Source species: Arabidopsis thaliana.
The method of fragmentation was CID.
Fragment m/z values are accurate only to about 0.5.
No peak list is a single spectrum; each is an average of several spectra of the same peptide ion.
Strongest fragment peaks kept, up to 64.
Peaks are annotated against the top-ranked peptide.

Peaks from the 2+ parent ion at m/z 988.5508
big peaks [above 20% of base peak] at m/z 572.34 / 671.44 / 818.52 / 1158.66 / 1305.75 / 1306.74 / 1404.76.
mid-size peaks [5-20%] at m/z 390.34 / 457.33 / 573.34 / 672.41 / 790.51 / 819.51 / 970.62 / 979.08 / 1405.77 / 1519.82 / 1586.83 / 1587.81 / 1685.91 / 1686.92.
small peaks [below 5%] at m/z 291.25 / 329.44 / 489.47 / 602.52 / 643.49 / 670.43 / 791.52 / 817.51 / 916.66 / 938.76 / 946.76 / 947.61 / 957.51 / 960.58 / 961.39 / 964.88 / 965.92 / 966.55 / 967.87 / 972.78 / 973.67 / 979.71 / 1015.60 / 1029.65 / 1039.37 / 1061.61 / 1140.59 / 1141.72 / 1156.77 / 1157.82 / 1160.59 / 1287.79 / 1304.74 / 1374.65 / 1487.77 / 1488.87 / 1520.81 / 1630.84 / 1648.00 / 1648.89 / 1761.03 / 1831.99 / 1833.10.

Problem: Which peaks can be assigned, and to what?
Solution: y1 (291.25) | y2 (390.34) | y3 (489.47) | y4 (602.52) | y7 (947.61) | y8 (1061.61) | y9 (1158.66) | y10 (1305.75) | y11 (1404.76) | y12 (1519.82) | y13 (1648.00) | y14 (1761.03) | b3 (457.33) | b4 (572.34) | b5 (671.44) | b8 (1029.65) | b11 (1374.65) | b12 (1487.77) | b13 (1586.83) | b14 (1685.91) | y10-18 (1287.79) | y13-17 (1630.84) | a5 (643.49) | a6 (790.51) | y6 or b6 (818.52) | p-18^2+ (979.71) | b4 isotope (573.34) | b5 isotope (672.41) | y10 isotope (1306.74) | y11 isotope (1405.77) | b12 isotope (1488.87) | y12 isotope (1520.81) | b13 isotope (1587.81) | y13 isotope (1648.89) | b14 isotope (1686.92)

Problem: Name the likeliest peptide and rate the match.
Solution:
- (itraq4)-AIQDVFPNESELVVK(itraq4), probability 99%

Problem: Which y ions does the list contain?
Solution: y1, y2, y3, y4, y7, y8, y9, y10, y11, y12, y13 and y14.

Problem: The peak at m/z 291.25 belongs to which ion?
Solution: It is y1 at m/z 291.25: the last residue (K), charge 1+.

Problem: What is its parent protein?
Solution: Succinate--CoA ligase [ADP-forming] subunit beta, mitochondrial (At2g20420, O82662), residues 60 to 74.

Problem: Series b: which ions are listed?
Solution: b3, b4, b5, b8, b11, b12, b13 and b14.